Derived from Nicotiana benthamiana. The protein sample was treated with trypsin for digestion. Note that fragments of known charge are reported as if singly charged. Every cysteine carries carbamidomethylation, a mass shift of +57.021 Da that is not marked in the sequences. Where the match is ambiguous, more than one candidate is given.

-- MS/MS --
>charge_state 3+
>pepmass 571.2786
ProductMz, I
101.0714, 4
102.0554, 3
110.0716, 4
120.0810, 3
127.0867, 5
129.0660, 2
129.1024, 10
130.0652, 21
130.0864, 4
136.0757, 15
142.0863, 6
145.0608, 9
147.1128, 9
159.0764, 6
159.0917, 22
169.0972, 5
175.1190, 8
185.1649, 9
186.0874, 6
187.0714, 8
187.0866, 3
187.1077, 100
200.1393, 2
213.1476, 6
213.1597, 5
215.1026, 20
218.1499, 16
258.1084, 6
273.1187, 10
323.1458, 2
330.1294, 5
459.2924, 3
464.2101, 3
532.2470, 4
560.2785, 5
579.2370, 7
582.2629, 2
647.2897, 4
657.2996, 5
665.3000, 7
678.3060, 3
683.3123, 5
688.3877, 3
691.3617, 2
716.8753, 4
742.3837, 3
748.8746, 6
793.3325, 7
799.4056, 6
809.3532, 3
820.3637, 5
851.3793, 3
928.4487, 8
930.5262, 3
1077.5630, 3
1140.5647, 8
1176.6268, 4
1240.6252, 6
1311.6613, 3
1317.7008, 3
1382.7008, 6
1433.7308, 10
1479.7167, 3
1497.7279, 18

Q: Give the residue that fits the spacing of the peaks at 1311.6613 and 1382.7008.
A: Taking the difference yields 71.0395, in agreement with alanine (A), residue mass 71.0371.

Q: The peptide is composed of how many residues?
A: 15 amino acid residues.

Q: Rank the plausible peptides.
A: DVDAAYM[Oxidation]NKVELEAK, probability 99%

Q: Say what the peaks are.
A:
ion	m/z
a2+	187.1077
b2+	215.1026
y13+	1497.7279
y2+	218.1499
imm(Y)	136.0757
y1-H2O+	129.1024
y13-CH4SO+	1433.7308
y1+	147.1128
DA internal	187.0714
DA-CO internal	159.0764
y12+	1382.7008
DAA internal	258.1084
y10+	1240.6252
b3+	330.1294
y1-NH3+	130.0864
y10-CH4SO+	1176.6268
y11+	1311.6613
y8+	930.5262
y6+	688.3877
y9+	1077.5630
imm(E)	102.0554
y13-H2O+	1479.7167
y2-H2O+	200.1393

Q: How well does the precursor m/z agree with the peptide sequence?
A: The computed m/z is 571.2784; the error is therefore +0.3 ppm.

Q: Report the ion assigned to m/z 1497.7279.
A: What appears at m/z 1497.7279 is y13+, namely the last 13 residues (DAAYMNKVELEAK), charge 1+.